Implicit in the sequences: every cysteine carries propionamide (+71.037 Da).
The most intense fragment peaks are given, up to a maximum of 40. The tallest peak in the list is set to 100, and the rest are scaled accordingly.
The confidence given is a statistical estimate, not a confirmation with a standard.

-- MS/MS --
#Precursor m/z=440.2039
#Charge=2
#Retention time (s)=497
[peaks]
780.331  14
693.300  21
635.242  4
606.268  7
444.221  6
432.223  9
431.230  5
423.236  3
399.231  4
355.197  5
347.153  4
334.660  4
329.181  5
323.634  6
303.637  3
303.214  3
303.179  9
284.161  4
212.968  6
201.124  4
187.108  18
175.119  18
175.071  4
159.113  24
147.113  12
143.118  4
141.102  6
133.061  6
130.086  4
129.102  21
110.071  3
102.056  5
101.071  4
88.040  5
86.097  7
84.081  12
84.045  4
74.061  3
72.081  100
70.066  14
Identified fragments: 175.119 y1, 303.179 y2, 432.223 y3, 606.268 y4, 303.637 y4^2+, 693.300 y5, 347.153 y5^2+, 780.331 y6, 187.108 b2, 159.113 a2, 175.071 int(SS), 72.081 immonium V, 84.045 immonium E-18, 101.071 immonium Q, 102.056 immonium E
Proposed peptide: VSSCEQR (confidence 0.99)
Mods: only the fixed ones
Calculated mass: 878.3916 Da
From protein: Palladin, cytoskeletal associated protein (PALLD, A0A3Q1MYK9)
Location: 933-939
Order taken from the database: none

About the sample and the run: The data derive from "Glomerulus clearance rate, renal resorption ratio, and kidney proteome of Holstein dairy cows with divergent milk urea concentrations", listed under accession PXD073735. Organism: Bos taurus. The sample: strain: German Holstein; material: kidney cortex and medulla; medium: total mixed ration, 15% crude protein. The digest was prepared with trypsin. Note that the instrument was Q Exactive HF.